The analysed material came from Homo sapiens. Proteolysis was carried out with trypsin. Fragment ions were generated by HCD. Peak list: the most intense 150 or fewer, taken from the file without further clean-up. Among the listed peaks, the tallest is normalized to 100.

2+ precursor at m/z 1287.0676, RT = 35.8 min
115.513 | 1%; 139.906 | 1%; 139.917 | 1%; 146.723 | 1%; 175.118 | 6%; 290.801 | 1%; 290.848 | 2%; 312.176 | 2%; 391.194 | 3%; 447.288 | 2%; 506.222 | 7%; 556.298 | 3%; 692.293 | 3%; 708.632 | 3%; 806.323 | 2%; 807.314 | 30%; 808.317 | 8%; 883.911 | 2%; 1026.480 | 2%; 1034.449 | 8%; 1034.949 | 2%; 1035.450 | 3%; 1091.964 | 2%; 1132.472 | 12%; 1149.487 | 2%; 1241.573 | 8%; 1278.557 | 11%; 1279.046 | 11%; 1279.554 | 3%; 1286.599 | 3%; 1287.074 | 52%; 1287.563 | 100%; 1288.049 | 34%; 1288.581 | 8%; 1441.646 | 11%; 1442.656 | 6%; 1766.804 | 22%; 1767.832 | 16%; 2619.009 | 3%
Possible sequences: {"KFDDGEDPLDAESQQGGGGNPFHR": "90%"}
Mods: none
Elemental formula: C108H157N33O41
Calculated monoisotopic mass: 2572.1215 Da
Mass error: -0.3 ppm
Backbone bonds with an ion: 11 of 23
Protein match: DnaJ homolog subfamily C member 3 (DNAJC3, Q13217)
Organism: Homo sapiens
Assigned peaks:
  807.31 b7
  1766.80 y17
  1132.47 b10
  1278.56 prec-NH3++
  1441.65 y14
  1034.45 y20++
  808.32 b7 M+1
  1241.57 y12
  506.22 b4
  1442.66 y14 M+1
  175.12 y1
  556.30 y4
  692.29 b6
  391.19 b3
  1035.45 y20++ M+2
  1034.95 y20++ M+1
  883.91 y17++
  1149.49 y22++
  1091.96 y21++
  1026.48 y10
  312.18 y2